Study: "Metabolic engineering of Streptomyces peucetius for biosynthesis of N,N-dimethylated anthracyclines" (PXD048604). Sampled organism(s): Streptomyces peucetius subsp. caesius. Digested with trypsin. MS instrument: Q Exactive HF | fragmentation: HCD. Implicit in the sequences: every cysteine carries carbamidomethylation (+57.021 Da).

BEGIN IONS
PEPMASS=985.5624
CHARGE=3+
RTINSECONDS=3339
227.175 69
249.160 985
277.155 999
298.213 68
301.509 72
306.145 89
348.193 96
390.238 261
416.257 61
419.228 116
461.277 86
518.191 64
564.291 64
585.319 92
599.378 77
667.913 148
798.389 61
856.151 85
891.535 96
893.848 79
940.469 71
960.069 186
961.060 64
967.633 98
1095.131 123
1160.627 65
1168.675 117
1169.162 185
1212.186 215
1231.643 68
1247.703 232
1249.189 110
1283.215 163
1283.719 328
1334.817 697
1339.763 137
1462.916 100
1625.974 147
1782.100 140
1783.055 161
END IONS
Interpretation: YLLAASFGNVHGVYKPGNVVLRPELLK (near certain)
Modifications: none
Molecular formula: C139H220N36O35
Monoisotopic mass: 2953.6542 Da
Error: +3.8 ppm
Share of listed intensity explained: 77%
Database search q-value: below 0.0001
From protein: Fructose-bisphosphate aldolase (fbaA, A0ABY6I8X1)
Order taken from the database: Y1-L2, G8-V10, G12-V13, P16-V19, V20-R22, P23-K27
Explained peaks: internal LL = 227.175, a2 = 249.160, b2 = 277.155, internal LLA = 298.213, internal ASF = 306.145, b3 = 390.238, b4 = 461.277, y5 = 599.378, y12(2+) = 667.913, y16(2+) = 891.535, y17(2+) = 960.069, y8 = 967.633, y20(2+) = 1095.131, y21(2+) = 1168.675, y22(2+) = 1212.186, y23(2+) = 1247.703, y24(2+) = 1283.215, y24(2+)+i = 1283.719, y12 = 1334.817, y25(2+) = 1339.763, y13 = 1462.916, y14 = 1625.974